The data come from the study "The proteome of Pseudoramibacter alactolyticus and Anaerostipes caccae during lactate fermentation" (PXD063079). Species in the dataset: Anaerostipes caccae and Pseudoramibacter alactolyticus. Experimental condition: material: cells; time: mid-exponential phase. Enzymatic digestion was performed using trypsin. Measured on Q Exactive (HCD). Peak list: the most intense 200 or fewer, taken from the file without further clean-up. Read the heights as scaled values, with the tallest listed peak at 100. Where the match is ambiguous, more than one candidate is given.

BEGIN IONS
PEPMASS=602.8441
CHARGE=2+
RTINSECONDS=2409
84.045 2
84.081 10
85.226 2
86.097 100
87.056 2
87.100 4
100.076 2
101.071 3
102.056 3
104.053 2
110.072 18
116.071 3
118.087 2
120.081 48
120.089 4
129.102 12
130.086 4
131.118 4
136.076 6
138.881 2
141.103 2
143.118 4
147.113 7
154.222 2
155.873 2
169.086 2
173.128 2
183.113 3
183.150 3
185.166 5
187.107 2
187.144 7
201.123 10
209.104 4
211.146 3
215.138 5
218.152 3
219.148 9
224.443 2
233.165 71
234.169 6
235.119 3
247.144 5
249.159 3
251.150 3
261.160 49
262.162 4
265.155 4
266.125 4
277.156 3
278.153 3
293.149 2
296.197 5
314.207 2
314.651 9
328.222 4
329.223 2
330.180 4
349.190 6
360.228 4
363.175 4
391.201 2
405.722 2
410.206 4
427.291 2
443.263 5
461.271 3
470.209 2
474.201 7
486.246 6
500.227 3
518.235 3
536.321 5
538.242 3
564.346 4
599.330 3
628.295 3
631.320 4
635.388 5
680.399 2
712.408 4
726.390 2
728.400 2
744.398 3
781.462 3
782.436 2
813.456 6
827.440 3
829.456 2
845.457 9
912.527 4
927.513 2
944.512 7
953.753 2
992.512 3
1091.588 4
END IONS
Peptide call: IFVTLLH[+15.9949]AM[+15.9949]K (likely)
Observed mass: 1203.674 Da
Annotated peaks:
- 147.113: y1
- 518.235: y4
- 631.320: y5
- 744.398: y6
- 845.457: y7
- 944.512: y8
- 1091.588: y9
- 261.160: b2
- 360.228: b3
- 461.271: b4
- 129.102: y1-H2O
- 130.086: y1-NH3
- 500.227: y4-H2O
- 827.440: y7-H2O
- 927.513: y8-NH3
- 443.263: b4-H2O
- 233.165: a2
- 173.128: internal VT-CO
- 183.113: internal VT-H2O
- 187.144: internal TL-CO
- 201.123: internal VT
- 215.138: internal TL
- 219.148: internal FV-CO
- 247.144: internal FV
- 296.197: internal VTL-H2O
- 314.207: internal VTL
- 328.222: internal TLL
- 427.291: internal VTLL
- 84.081: imm. K-NH3
- 86.097: imm. L/I
- 104.053: imm. M
- 110.072: imm. H
- 120.081: imm. F
- 87.100: imm. L/I iso1
- 234.169: a2 iso1
- 262.162: b2 iso1
- 329.223: internal TLL iso1